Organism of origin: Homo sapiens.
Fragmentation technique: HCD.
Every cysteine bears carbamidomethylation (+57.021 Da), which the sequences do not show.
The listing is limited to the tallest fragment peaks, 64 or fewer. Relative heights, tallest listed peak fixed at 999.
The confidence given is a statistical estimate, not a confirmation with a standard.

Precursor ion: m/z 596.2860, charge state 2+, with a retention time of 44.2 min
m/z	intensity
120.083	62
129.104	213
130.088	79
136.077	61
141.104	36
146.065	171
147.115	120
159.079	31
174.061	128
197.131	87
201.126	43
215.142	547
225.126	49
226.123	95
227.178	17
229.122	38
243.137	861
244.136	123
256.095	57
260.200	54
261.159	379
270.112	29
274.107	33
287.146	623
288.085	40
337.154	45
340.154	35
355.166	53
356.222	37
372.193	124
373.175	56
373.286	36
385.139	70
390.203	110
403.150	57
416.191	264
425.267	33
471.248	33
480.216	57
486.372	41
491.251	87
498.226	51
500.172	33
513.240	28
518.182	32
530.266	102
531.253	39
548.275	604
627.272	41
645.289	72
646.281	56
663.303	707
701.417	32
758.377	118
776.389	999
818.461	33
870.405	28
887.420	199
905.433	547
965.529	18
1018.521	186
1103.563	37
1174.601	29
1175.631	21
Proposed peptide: (ac)-MIELDGTENK
Assignment confidence: possible
Other candidates: (ac)-MLELDGTENK (possible)
Measured neutral mass: 1190.557 Da
Marked peaks, assuming the first: 129.104 is y1-H2O, 130.088 is y1-NH3, 146.065 is a1, 147.115 is y1, 159.079 is int GT, 174.061 is b1, 201.126 is int LD-CO, 215.142 is int IE-CO, 225.126 is int IE-H2O, 229.122 is int LD, 243.137 is int IE, 244.136 is y2-NH3, 256.095 is int DGT-H2O, 261.159 is y2, 274.107 is int DGT, 287.146 is b2, 356.222 is int IEL, 372.193 is y3-H2O, 373.175 is y3-NH3, 390.203 is y3, 403.150 is int DGTE, 416.191 is b3, 471.248 is int IELD, 491.251 is y4, 530.266 is y5-H2O, 531.253 is y5-NH3, 548.275 is y5, 645.289 is y6-H2O, 646.281 is y6-NH3, 663.303 is y6, 758.377 is y7-H2O, 776.389 is y7, 887.420 is y8-H2O, 905.433 is y8, 1018.521 is y9